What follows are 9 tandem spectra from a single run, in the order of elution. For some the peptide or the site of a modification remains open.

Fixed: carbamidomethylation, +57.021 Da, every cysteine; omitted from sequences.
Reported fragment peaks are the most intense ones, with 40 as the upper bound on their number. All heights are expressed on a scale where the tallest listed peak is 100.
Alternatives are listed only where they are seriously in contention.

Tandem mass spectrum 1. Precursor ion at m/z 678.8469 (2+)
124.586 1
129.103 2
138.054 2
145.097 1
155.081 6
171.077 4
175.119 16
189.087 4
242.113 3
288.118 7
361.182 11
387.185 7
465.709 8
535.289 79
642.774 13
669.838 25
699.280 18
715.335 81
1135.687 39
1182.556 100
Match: ATDVVRPGAEADR [probable]
Intensity explained: 55%
Cleavages seen: 5 of 12
Residues whose order the peaks leave open: A1-D3, V5-R6, P7-E10, A11-D12
Peak annotations: {"175.119": "y1", "361.182": "y3", "715.335": "y7", "535.289": "y10(2+)", "288.118": "b3", "387.185": "b4", "155.081": "b2-H2O", "145.097": "a2", "669.838": "p-H2O(2+)"}

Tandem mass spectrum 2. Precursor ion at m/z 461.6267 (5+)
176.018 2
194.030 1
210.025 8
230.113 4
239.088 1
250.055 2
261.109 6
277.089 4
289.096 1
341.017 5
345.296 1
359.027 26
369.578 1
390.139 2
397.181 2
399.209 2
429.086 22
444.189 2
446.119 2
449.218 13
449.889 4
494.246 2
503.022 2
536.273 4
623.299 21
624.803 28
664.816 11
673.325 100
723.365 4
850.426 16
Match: AATCQVTGAVPGFGHNISHSHR [probable]
Intensity explained: 67%
Cleavages seen: 7 of 21
Residues whose order the peaks leave open: A1-V10, G12-G14, N16-I17, S20-R22
Peak annotations: {"399.209": "y3", "536.273": "y4", "623.299": "y5", "850.426": "y7", "494.246": "y8(2+)", "624.803": "y11(2+)", "673.325": "y12(2+)", "449.218": "y12(3+)", "664.816": "y12-NH3(2+)", "230.113": "int. TGA", "289.096": "int. CQ"}

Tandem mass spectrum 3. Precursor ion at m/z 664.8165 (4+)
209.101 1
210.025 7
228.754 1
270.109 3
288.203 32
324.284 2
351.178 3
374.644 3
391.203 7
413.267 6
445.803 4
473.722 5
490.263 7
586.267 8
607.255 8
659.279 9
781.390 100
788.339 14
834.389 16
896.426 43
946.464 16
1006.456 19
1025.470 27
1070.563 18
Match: GLM(+15.99)TTVHAYTADQNLQDGPHSDLR [possible]
Peak annotations: {"288.203": "y2", "490.263": "y4", "781.390": "y7", "391.203": "y7(2+)", "896.426": "y8", "1006.456": "y9-H2O", "270.109": "int. DGP"}

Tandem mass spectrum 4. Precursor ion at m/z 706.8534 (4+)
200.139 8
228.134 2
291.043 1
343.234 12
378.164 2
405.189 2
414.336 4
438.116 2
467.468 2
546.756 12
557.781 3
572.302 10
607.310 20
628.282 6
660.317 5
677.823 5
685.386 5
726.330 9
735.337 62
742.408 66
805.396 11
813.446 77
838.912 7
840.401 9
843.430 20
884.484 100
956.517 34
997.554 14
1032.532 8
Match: NLPSGHGLNAATGEYVDMLAAGINDPVK [probable]
Intensity explained: 57%
Cleavages seen: 9 of 27
Residues whose order the peaks leave open: N1-L2, P3-A11, T12-E14, Y15-L19, N24-D25, P26-K28
Peak annotations: {"343.234": "y3", "572.302": "y5", "685.386": "y6", "742.408": "y7", "813.446": "y8", "884.484": "y9", "228.134": "b2", "1032.532": "b11", "660.317": "b14(2+)", "200.139": "a2", "378.164": "int. YVD"}

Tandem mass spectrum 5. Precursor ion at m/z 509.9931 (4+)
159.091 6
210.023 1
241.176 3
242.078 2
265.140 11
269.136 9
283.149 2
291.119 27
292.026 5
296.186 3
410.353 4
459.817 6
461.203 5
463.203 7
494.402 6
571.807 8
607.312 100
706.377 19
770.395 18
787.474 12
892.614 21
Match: GGGSDWTYAWIHVPTFDK [possible]
Peak annotations: {"607.312": "y5", "706.377": "y6", "571.807": "y9(2+)", "461.203": "int. PTFD", "159.091": "imm W"}

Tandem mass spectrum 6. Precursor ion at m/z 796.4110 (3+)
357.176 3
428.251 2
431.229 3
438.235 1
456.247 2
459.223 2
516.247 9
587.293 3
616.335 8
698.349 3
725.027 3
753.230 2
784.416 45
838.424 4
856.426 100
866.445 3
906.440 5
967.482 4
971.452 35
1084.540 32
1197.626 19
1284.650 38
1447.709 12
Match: ADIGVIGGSGLYSLLDPATSTSHR [probable]
Intensity explained: 74%
Cleavages seen: 9 of 23
Residues whose order the peaks leave open: A1-G4, I6-L11, P17-T19, S20-R24
Peak annotations: {"587.293": "y5", "856.426": "y8", "971.452": "y9", "1084.540": "y10", "1197.626": "y11", "1284.650": "y12", "1447.709": "y13", "357.176": "b4", "456.247": "b5", "838.424": "y8-H2O", "438.235": "b5-H2O", "428.251": "a5"}

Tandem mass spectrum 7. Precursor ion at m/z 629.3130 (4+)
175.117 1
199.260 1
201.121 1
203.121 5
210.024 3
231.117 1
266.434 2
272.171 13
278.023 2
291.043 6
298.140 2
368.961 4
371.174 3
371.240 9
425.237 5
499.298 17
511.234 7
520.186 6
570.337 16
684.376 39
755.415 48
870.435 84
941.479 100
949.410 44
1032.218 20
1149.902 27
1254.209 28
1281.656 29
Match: MVGTASWTDPVLDSLADANAQVPR [probable]
Intensity explained: 74%
Cleavages seen: 11 of 23
Residues whose order the peaks leave open: M1-V2, G3-D9, P10-L15
Peak annotations: {"175.117": "y1", "272.171": "y2", "371.240": "y3", "499.298": "y4", "570.337": "y5", "684.376": "y6", "755.415": "y7", "870.435": "y8", "941.479": "y9", "231.117": "b2", "949.410": "b9", "371.174": "b4-H2O", "203.121": "a2", "201.121": "int. SL", "425.237": "int. DPVL"}

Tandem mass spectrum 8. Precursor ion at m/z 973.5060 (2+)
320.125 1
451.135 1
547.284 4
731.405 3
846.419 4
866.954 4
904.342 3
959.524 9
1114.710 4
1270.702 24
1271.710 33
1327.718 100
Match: DGFWLGPTLIDALPTSSR [probable]
Intensity explained: 94%
Cleavages seen: 7 of 17
Residues whose order the peaks leave open: D1-F3, W4-L5, P7-L9, A12-L13, P14-R18
Peak annotations: {"547.284": "y5", "731.405": "y7", "846.419": "y8", "959.524": "y9", "1270.702": "y12", "1327.718": "y13", "320.125": "b3", "1271.710": "y12 iso1"}

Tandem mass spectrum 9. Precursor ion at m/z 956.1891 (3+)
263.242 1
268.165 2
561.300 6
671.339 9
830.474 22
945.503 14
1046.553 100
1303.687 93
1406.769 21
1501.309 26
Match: LNVGDTAIAIGAPLGLSGTVTDGIVSALDR [possible]
Peak annotations: {"561.300": "y5", "830.474": "y8", "945.503": "y9", "1046.553": "y10", "1303.687": "y13", "671.339": "b7", "268.165": "int. PLG"}

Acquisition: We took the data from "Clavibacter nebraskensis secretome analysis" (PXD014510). The sample was taken from Clavibacter nebraskensis NCPPB 2581. Cells removed by centrifugation and filtration; filtrate concentrated (10 kDa), TCA-acetone precipitation, reduction, alkylation, dialysis, trypsin digestion, C18 desalting; nanoLC (C18, 120 min gradient) Q Exactive. Recorded for this sample: material: bacterial secretome; strain: DOAB232 (weakly aggressive); medium: tomato xylem sap (non-host). The digest was prepared with trypsin. Instrument | Q Exactive.